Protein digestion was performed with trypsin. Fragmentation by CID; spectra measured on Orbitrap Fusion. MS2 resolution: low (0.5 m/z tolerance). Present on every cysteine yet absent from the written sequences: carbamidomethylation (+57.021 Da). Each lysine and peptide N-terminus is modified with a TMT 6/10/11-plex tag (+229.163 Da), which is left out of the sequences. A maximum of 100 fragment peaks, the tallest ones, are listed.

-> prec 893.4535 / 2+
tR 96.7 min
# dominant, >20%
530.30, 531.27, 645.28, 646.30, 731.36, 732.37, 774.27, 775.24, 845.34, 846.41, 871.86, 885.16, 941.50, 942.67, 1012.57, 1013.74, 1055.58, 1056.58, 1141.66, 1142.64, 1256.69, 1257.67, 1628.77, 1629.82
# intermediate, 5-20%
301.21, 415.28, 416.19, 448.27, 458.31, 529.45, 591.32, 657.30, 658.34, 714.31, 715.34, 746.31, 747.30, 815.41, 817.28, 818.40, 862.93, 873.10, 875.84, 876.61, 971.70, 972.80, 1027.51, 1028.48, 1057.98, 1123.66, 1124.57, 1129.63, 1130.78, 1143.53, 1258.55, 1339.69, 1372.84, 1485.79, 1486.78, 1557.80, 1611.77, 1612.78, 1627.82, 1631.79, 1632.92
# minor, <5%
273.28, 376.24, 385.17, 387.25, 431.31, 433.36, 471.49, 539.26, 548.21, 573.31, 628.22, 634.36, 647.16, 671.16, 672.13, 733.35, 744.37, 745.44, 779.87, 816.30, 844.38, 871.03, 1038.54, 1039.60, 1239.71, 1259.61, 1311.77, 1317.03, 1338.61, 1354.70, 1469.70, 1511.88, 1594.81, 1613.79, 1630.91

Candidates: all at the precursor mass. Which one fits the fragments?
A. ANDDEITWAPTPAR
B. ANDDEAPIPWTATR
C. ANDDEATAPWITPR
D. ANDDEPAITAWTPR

Candidate B.

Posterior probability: 99%
Peak annotations: 448.27 -> y4, 634.36 -> y5, 731.36 -> y6, 844.38 -> y7, 941.50 -> y8, 1012.57 -> y9, 1141.66 -> y10, 1256.69 -> y11, 1485.79 -> y13, 301.21 -> b1, 415.28 -> b2, 530.30 -> b3, 645.28 -> b4, 774.27 -> b5, 845.34 -> b6, 1055.58 -> b8, 1338.61 -> b10, 1611.77 -> b13, 431.31 -> y4-NH3, 714.31 -> y6-NH3, 1123.66 -> y10-H2O, 1354.70 -> y12-NH3, 628.22 -> b4-NH3, 1038.54 -> b8-NH3, 1594.81 -> b13-NH3, 273.28 -> a1, 387.25 -> a2, 746.31 -> a5, 817.28 -> a6, 1027.51 -> a8, 1124.57 -> y10-NH3 or a9, 531.27 -> b3 M+1, 646.30 -> b4 M+1, 715.34 -> y6-NH3 M+1, 732.37 -> y6 M+1, 775.24 -> b5 M+1, 846.41 -> b6 M+1, 1039.60 -> b8-NH3 M+1, 1612.78 -> b13 M+1